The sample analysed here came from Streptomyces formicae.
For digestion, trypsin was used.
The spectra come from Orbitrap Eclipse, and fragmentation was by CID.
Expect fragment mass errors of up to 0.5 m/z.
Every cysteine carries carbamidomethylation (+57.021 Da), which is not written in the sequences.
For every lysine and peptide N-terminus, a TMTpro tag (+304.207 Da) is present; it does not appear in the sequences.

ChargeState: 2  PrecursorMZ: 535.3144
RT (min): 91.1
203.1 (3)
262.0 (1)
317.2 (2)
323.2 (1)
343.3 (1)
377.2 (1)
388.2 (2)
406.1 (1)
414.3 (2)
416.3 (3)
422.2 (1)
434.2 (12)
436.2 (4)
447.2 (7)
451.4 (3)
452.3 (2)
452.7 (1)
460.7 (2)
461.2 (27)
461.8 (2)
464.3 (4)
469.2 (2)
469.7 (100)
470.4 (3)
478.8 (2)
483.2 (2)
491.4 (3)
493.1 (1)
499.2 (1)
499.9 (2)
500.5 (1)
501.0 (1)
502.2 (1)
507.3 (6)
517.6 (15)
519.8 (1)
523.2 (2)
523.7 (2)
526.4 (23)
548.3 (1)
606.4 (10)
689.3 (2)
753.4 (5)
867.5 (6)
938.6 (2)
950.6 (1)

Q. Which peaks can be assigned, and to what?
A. 203.1 y2 | 447.2 y4-NH3 | 464.3 y4 | 526.4 precursor-H2O^2 | 606.4 b3 | 753.4 b4 | 867.5 b5

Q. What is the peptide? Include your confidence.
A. STLFNAL (prob. 98%)

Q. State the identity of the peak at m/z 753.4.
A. That's b4 at m/z 753.4, in other words the first 4 residues (STLF), charge 1+.

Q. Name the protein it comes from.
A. 50S ribosome-binding GTPase (J4032_30555, A0ABY3WZV6), residues 134 to 140; it is shared, with other genes numbering 1.

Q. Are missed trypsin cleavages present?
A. None present.

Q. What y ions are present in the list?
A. y2 and y4.